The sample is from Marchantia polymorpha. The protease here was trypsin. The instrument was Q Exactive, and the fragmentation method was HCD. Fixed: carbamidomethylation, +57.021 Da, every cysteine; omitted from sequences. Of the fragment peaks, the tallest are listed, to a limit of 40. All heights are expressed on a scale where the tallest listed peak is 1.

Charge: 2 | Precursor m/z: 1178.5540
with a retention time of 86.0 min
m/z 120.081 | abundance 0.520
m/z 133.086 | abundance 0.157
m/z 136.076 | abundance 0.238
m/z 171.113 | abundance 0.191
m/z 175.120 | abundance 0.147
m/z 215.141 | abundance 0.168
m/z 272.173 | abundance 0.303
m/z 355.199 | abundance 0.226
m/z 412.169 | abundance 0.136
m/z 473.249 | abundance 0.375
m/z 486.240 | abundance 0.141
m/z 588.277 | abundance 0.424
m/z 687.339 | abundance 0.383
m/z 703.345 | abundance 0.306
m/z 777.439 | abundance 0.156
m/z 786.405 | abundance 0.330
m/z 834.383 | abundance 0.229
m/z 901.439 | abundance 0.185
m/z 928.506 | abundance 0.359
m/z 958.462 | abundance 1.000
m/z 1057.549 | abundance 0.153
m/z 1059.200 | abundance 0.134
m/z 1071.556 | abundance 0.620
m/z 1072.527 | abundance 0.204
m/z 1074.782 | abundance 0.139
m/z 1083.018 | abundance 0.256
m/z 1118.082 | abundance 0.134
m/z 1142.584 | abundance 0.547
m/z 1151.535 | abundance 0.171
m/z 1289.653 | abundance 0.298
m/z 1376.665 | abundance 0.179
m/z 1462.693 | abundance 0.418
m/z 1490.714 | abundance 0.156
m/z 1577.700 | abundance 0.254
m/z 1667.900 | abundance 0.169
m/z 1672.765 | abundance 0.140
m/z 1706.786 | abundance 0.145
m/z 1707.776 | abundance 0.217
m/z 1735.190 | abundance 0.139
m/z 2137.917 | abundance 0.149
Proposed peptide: GSFASSLESNSFALGDVVDNSPR 99%
Modified residues: none; Formula: C100H154N28O38; Matched intensity: 57%; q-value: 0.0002; Protein match: Uncharacterized protein (AXG93_3556s1030, A0A176WJB8); Protein positions: 1065-1087; Protein's organism: Marchantia polymorpha; Order not shown by the fragments: G1-L7, E8-S9, N20-S21
Explained peaks: y9 (958.462), y10 (1071.556), y11 (1142.584), immonium F (120.081), y5 (588.277), y6 (687.339), y4 (473.249), y7 (786.405), y2 (272.173), y12 (1289.653), y16 13C (1707.776), LG internal (171.113), y8 (901.439), y13 (1376.665), y14 (1490.714), y1 (175.120), y16 (1706.786)